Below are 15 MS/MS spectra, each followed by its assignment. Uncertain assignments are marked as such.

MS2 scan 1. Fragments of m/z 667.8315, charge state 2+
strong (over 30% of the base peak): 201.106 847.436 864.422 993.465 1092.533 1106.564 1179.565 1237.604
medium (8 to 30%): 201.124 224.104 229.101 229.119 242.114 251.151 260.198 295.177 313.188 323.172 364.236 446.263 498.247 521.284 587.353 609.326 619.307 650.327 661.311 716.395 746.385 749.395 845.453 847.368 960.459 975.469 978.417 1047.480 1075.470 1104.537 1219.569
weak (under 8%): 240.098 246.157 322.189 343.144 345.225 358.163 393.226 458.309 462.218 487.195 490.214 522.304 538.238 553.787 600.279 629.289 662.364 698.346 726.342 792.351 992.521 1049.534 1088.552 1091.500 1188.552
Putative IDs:
1) PMGGFVHYGEIK - 99%
Identified fragments:
201.11,a(2)
229.10,b(2)
260.20,y(2)
343.14,b(4)
446.26,y(4)
462.22,a(5)
487.20,int HYGE
490.21,b(5)
538.24,b(10) 2+
553.79,y(10) 2+
609.33,y(5)
619.31,y(11) 2+
698.35,a(7)
726.34,b(7)
746.39,y(6)
845.45,y(7)
992.52,y(8)
1047.48,a(10)
1075.47,b(10)
1088.55,y(10)-H2O
1106.56,y(10)
1188.55,b(11)
1237.60,y(11)

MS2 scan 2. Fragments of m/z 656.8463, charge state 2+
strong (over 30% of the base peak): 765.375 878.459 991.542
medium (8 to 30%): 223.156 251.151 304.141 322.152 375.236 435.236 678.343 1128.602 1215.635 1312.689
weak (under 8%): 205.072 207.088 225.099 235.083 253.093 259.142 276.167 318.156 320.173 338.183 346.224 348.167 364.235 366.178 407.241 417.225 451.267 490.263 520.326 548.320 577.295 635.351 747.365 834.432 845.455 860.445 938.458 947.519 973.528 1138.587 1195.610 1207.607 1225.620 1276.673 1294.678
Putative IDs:
1) PSHIISTSDVTR - 99%
Identified fragments:
207.09,int SH-H2O
223.16,int HI-CO
225.10,int SH
251.15,int HI
259.14,y(2)-NH3
276.17,y(2)
304.14,b(3)-H2O
320.17,int SHI-H2O
322.15,b(3)
338.18,int SHI
364.24,int HII
375.24,y(3)
407.24,a(4)
417.23,b(4)-H2O
435.24,b(4)
451.27,int SHII
490.26,y(4)
520.33,a(5)
548.32,b(5)
577.30,y(5)
635.35,b(6)
678.34,y(6)
747.37,y(7)-H2O
765.38,y(7)
860.45,y(8)-H2O
878.46,y(8)
938.46,b(9)
973.53,y(9)-H2O
991.54,y(9)
1128.60,y(10)
1215.64,y(11)
1312.69,precursor

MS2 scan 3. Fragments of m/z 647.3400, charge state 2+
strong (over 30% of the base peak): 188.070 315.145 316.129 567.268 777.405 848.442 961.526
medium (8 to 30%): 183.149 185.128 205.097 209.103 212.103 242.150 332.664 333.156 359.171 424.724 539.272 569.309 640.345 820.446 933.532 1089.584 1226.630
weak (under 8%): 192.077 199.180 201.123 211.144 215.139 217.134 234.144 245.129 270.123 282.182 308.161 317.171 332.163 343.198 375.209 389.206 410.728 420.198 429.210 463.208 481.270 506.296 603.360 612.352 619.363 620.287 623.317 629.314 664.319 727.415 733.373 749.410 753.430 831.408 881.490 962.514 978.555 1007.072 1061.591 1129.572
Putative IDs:
1) AHPNFPIALQW - 99%
Identified fragments:
183.15,int PI-CO
185.13,int IA
205.10,y(1)
209.10,b(2)
211.14,int PI
212.10,int PN
217.13,int FP-CO
242.15,int LQ
245.13,int FP
282.18,int PIA
315.15,y(2)-H2O
316.13,y(2)-NH3
332.66,b(6) 2+
333.16,y(2)
359.17,int PNF
389.21,b(7) 2+
420.20,b(4)
424.72,b(8) 2+
429.21,y(3)-NH3
481.27,b(9) 2+
539.27,a(5)
567.27,b(5)
569.31,int PNFPI
640.35,int PNFPIA
664.32,b(6)
727.42,y(6)
749.41,a(7)
777.41,b(7)
820.45,a(8)
831.41,b(8)-NH3
848.44,b(8)
933.53,a(9)
961.53,b(9)
1061.59,a(10)
1089.58,b(10)

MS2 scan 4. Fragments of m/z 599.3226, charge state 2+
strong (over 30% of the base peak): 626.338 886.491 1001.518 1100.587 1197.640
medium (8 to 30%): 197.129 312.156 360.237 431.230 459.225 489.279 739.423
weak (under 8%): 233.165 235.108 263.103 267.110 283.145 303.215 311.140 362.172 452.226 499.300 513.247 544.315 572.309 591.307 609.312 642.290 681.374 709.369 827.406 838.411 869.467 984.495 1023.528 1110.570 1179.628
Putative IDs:
1) PVDFIHEGKR - 99%
Identified fragments:
197.13,b(2)
235.11,int DF-CO
263.10,int DF
267.11,int HE
303.22,y(2)
312.16,b(3)
360.24,y(3)
362.17,int VDF
431.23,a(4)
452.23,int HEGK
459.23,b(4)
489.28,y(4)
513.25,int DFIH
544.32,a(5)
572.31,b(5)
609.31,y(5)-NH3
626.34,y(5)
681.37,a(6)
709.37,b(6)
739.42,y(6)
838.41,b(7)
869.47,y(7)-NH3
886.49,y(7)
984.50,y(8)-NH3
1001.52,y(8)
1023.53,b(9)
1100.59,y(9)
1197.64,precursor

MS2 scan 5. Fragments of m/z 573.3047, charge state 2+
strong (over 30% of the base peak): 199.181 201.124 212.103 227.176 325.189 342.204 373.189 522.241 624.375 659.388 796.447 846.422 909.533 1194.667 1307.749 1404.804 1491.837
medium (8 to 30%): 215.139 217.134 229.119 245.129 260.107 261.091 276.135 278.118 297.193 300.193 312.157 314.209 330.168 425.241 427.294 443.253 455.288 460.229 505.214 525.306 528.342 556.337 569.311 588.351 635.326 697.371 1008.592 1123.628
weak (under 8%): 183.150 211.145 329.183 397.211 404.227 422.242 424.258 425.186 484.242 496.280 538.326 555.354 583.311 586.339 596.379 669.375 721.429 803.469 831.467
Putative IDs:
1) SLVPNIPFQM - 99%
Identified fragments:
201.12,b(2)
260.11,y(2)-H2O
261.09,y(2)-NH3
278.12,y(2)
300.19,b(3)
325.19,int PNI
373.19,int PFQ
422.24,int PNIP
424.26,int LVPN
425.19,y(3)
505.21,y(4)-NH3
522.24,y(4)
569.31,int PNIPF
596.38,a(6)
624.38,b(6)
635.33,y(5)
697.37,int PNIPFQ
721.43,b(7)
846.42,y(7)

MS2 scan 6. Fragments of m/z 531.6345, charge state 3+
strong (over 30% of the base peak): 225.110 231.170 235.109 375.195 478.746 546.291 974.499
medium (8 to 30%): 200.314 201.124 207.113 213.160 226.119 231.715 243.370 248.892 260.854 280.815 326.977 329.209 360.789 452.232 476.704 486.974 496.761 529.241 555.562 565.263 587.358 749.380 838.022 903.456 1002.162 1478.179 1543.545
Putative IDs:
1) YATASAIAATAVASLVL - 90%
Identified fragments:
207.11,a(2)
213.16,y(2)-H2O
231.17,y(2)
235.11,b(2)
565.26,b(6)
749.38,b(8)
903.46,b(10)-H2O
974.50,b(11)-H2O

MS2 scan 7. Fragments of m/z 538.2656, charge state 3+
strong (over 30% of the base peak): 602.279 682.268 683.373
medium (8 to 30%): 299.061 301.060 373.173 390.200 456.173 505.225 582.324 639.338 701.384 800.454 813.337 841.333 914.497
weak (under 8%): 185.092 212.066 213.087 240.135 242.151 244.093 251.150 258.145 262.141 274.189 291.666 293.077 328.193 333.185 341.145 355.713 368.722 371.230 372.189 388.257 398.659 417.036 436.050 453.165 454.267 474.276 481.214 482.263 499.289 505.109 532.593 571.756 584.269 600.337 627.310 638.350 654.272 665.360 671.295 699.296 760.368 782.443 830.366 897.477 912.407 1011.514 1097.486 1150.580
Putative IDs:
1) KELQTTVNN(-nh3)PDQDK - 75%
2) none of these - 25%
Identified fragments:
185.09,int PD-CO
212.07,int NN(-nh3)
213.09,int PD
240.14,b(2)-H2O
242.15,int LQ
244.09,int DQ
258.15,b(2)
262.14,y(2)
291.67,b(5)-H2O 2+
341.15,y(6)-H2O 2+
371.23,b(3)
372.19,y(3)-H2O
373.17,y(3)-NH3
390.20,y(3)
398.66,y(7)-NH3 2+
456.17,int PDQD
482.26,b(4)-NH3
499.29,b(4)
505.23,y(4)
532.59,precursor-NH3 3+
582.32,b(5)-H2O
584.27,y(5)-H2O
600.34,b(5)
602.28,y(5)
682.27,y(6)-NH3
683.37,b(6)-H2O
699.30,y(6)
701.38,b(6)
782.44,b(7)-H2O
800.45,b(7)
813.34,y(7)
897.48,b(8)-NH3
912.41,y(8)
914.50,b(8)
1011.51,b(9)
1097.49,y(10)-NH3

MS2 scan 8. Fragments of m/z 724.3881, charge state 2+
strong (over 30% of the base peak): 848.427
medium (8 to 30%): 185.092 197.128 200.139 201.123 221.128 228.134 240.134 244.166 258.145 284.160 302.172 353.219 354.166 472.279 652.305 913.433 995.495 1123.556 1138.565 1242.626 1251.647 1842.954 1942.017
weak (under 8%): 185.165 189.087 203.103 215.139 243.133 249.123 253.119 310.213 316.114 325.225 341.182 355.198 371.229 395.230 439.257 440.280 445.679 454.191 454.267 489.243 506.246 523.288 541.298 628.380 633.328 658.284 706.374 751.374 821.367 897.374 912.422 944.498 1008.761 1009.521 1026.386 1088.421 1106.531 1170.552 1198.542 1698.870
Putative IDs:
1) PVIEVQYLEETK - 60%
2) none of these - 40%
Identified fragments:
197.13,b(2)
310.21,b(3)
439.26,b(4)
506.25,y(4)
1009.52,y(8)
1138.57,y(9)
1251.65,y(10)

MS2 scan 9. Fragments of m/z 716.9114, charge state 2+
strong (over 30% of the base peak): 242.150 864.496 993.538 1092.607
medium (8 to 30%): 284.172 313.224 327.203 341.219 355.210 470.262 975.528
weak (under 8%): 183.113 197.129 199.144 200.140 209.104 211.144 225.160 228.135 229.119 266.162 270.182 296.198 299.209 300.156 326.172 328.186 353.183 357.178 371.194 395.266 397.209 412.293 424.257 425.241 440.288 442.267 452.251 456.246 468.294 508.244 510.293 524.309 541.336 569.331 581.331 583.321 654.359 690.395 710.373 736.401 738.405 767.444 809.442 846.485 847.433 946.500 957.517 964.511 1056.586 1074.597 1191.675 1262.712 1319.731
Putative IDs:
1) LGAVVEPLADIAHK - 99%
Identified fragments:
199.14,int VV
209.10,int AH
211.14,int PL
228.14,int GAV
229.12,int VE
242.15,b(3)
266.16,y(2)-H2O
270.18,int AVV
284.17,y(2)
300.16,int LAD
313.22,a(4)
326.17,int VEP
327.20,int GAVV
328.19,int VVE
341.22,b(4)
355.21,y(3)
371.19,int ADIA
397.21,int PLAD
412.29,a(5)
425.24,int VVEP
440.29,b(5)
468.29,y(4)
510.29,int PLADI
541.34,a(6)
569.33,b(6)
581.33,int PLADIA
583.32,y(5)
654.36,y(6)
767.44,y(7)
846.49,y(8)-H2O
864.50,y(8)
975.53,y(9)-H2O
993.54,y(9)
1074.60,y(10)-H2O
1092.61,y(10)
1191.68,y(11)
1262.71,y(12)
1319.73,y(13)

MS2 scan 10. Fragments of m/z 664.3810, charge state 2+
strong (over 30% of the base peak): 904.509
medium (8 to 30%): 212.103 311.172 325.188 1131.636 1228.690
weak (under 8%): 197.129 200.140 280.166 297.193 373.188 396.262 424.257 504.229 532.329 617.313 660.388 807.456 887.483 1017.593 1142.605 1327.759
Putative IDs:
1) VPNIPFQMLLR - 99%
Identified fragments:
197.13,b(2)
212.10,int PN
311.17,b(3)
325.19,int PNI
373.19,int PFQ
396.26,a(4)
424.26,b(4)
504.23,int PFQM
532.33,y(4)
617.31,int PFQML
660.39,y(5)
807.46,y(6)
887.48,y(7)-NH3
904.51,y(7)
1017.59,y(8)
1131.64,y(9)
1228.69,y(10)
1327.76,precursor

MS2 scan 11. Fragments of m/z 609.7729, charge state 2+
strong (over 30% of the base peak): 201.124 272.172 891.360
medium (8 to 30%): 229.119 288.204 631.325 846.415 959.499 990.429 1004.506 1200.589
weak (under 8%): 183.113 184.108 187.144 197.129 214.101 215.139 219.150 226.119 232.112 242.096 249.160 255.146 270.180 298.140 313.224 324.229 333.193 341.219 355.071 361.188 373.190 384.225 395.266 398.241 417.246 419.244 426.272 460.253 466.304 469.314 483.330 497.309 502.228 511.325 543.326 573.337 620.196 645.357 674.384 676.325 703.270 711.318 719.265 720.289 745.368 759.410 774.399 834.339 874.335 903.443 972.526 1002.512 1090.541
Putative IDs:
1) DLVGNW(diox)DDPR - 90%
Identified fragments:
201.12,a(2)
229.12,b(2)
255.15,y(2)-NH3
270.18,int LVG
272.17,y(2)
384.23,int LVGN
502.23,y(4)
703.27,y(5)-NH3
720.29,y(5)
834.34,y(6)
874.34,y(7)-NH3
891.36,y(7)
990.43,y(8)

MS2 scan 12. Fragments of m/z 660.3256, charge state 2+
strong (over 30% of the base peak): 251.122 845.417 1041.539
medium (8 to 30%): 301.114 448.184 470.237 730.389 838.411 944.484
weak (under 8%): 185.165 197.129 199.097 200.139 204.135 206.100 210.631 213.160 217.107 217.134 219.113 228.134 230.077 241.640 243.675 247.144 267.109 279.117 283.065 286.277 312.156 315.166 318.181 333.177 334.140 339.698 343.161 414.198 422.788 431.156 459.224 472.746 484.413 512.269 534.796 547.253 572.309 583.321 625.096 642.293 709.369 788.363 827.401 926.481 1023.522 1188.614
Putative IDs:
1) MFPVDFIHEGK - 99%
Identified fragments:
197.13,int PV
204.14,y(2)
251.12,a(2)
267.11,int HE
279.12,b(2)
312.16,int PVD
315.17,y(3)-H2O
333.18,y(3)
459.22,int FPVD
470.24,y(4)
472.75,y(8) 2+
512.27,y(9)-H2O 2+
572.31,int PVDFI
583.32,y(5)
709.37,int PVDFIH
730.39,y(6)
827.40,y(7)-H2O
845.42,y(7)
926.48,y(8)-H2O
944.48,y(8)
1023.52,y(9)-H2O
1041.54,y(9)
1188.61,y(10)

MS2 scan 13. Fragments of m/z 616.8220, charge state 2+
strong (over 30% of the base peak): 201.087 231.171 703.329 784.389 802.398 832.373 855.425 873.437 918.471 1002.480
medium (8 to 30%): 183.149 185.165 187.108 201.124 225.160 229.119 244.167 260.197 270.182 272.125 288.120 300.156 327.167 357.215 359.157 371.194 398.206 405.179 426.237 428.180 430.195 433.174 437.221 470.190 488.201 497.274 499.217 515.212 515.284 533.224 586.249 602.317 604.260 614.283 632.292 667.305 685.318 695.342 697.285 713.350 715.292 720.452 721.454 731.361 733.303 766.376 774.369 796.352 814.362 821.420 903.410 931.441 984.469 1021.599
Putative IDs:
1) AVVSSASEAAEVL - 99%
Identified fragments:
187.11,int VS
201.09,int EA
201.12,int EV-CO
229.12,int EV
231.17,y(2)
270.18,b(3)
272.13,int EAA
288.12,int ASE
300.16,int AEV
357.22,b(4)
359.16,int ASEA
371.19,int AAEV
426.24,b(5)-H2O
497.27,b(6)-H2O
515.28,b(6)
602.32,b(7)
713.35,b(8)-H2O
731.36,b(8)
784.39,b(9)-H2O
802.40,b(9)
855.43,b(10)-H2O
873.44,b(10)
984.47,b(11)-H2O
1002.48,b(11)

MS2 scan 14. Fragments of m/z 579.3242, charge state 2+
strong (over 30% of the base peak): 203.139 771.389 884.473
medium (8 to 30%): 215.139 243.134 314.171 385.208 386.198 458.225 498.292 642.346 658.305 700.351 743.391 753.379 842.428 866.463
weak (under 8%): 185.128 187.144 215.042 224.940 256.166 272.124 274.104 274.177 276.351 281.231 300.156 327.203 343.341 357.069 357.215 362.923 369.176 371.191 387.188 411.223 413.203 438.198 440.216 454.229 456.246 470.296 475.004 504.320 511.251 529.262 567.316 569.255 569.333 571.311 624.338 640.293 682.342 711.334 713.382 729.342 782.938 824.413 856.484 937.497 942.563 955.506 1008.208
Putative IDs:
1) IEAALSDALAAL - 99%
Identified fragments:
185.13,y(2)-H2O
203.14,y(2)
215.14,a(2)
243.13,b(2)
256.17,y(3)-H2O
272.12,int EAA
274.10,int SDA
274.18,y(3)
300.16,int DAL
314.17,b(3)
327.20,int ALAA
357.22,a(4)
371.19,int DALA
385.21,b(4)
387.19,int ALSD
470.30,a(5)
498.29,b(5)
567.32,b(6)-H2O
642.35,y(7)-H2O
682.34,b(7)-H2O
700.35,b(7)
743.39,a(8)
753.38,b(8)-H2O
771.39,b(8)
866.46,b(9)-H2O
884.47,b(9)
937.50,b(10)-H2O
955.51,b(10)

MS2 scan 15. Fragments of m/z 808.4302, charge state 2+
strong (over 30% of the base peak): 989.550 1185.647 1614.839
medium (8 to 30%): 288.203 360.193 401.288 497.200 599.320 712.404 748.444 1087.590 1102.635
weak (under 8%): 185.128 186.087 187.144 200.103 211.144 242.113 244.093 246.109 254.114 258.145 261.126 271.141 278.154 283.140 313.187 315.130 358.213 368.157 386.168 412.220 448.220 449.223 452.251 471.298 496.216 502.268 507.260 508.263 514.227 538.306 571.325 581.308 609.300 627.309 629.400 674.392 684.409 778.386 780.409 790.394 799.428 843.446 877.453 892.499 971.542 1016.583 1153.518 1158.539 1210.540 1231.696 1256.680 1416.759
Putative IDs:
1) QAANEIPGSPIFIMK - 99%
Identified fragments:
200.10,b(2)
242.11,int PGS
254.11,b(3)-NH3
261.13,y(2)-NH3
271.14,b(3)
278.15,y(2)
315.13,int ANE
358.21,int PIF
368.16,b(4)-NH3
386.17,int AANE
452.25,int PGSPI
471.30,int PIFI
496.22,b(5)-H2O
497.20,b(5)-NH3
514.23,b(5)
538.31,y(4)
599.32,a(6)
609.30,b(6)-H2O
627.31,b(6)
748.44,y(6)
799.43,precursor-H2O 2+
892.50,y(8)
971.54,y(9)-H2O
989.55,y(9)
1102.64,y(10)
1416.76,y(13)

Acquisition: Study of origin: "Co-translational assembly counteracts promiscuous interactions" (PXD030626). The sample was prepared from Saccharomyces cerevisiae. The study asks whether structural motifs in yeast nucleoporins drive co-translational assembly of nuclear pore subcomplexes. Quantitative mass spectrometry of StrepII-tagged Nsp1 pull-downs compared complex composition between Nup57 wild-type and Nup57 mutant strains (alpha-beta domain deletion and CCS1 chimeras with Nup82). Digestion: trypsin. MS used: Orbitrap Fusion Lumos. Note that fragments of known charge are reported as if singly charged.